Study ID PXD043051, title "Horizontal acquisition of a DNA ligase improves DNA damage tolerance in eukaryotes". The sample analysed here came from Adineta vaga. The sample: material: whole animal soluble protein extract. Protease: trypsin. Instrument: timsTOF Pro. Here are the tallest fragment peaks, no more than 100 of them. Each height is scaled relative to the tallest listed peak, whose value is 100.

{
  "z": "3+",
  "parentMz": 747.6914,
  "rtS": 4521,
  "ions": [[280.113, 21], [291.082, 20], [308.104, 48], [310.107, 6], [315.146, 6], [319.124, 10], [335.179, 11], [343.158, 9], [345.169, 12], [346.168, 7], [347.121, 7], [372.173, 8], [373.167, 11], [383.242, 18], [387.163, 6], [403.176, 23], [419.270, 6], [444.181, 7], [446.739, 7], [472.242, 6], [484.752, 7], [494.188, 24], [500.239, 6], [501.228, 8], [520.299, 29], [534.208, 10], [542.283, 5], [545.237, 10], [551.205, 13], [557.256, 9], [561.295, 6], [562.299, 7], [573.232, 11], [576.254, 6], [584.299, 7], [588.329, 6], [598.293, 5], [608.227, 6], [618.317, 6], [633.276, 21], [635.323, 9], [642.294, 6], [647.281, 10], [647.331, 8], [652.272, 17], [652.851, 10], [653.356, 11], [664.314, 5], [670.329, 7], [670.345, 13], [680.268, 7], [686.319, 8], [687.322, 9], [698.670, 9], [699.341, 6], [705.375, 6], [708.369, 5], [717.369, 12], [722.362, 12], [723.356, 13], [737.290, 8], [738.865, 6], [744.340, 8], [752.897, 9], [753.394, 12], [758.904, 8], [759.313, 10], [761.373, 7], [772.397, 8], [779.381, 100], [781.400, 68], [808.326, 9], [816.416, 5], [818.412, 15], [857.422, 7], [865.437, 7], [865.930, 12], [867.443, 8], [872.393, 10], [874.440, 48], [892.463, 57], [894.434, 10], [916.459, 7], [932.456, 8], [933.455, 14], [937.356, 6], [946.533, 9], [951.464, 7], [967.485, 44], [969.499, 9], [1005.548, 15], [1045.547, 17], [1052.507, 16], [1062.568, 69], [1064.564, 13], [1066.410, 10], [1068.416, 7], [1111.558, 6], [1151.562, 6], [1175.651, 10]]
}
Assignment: FC[Carbamidomethyl]WWGAEEIGLLGSDHHVK, 99%
Monoisotopic mass: 2240.0473 Da
Bond coverage: 16 of 18
Neutral mass: 2240.052 Da
Order taken from the database: H17-K19
Matched peaks: a(2) (280.113); b(2) (308.104); internal-WGA (315.146); internal-WW-CO (345.169); internal-EEI (372.173); internal-WW (373.167); y(3) (383.242); y(8)^2 (446.739); b(3) (494.188); internal-WWGA (501.228); y(4) (520.299); y(11)^2 (588.329); y(5) (635.323); a(4) (652.272); y(12)^2 (652.851); y(12)^2 13C (653.356); b(4) (680.268); y(18)^3 (698.670); y(13)-H2O^2 (708.369); y(13)^2 (717.369); y(6) (722.362); b(5) (737.290); y(14)^2 (752.897); y(14)^2 13C (753.394); y(7)-H2O (761.373); y(15)-H2O^2 (772.397); y(7) (779.381); y(15)^2 (781.400); b(6) (808.326); y(16)-H2O^2 (865.437); y(16)-NH3^2 (865.930); y(16)^2 (874.440); y(8) (892.463); b(7) (937.356); y(17)^2 (967.485); y(9) (1005.548); y(10)-NH3 (1045.547); y(10) (1062.568); b(8) (1066.410); y(11) (1175.651)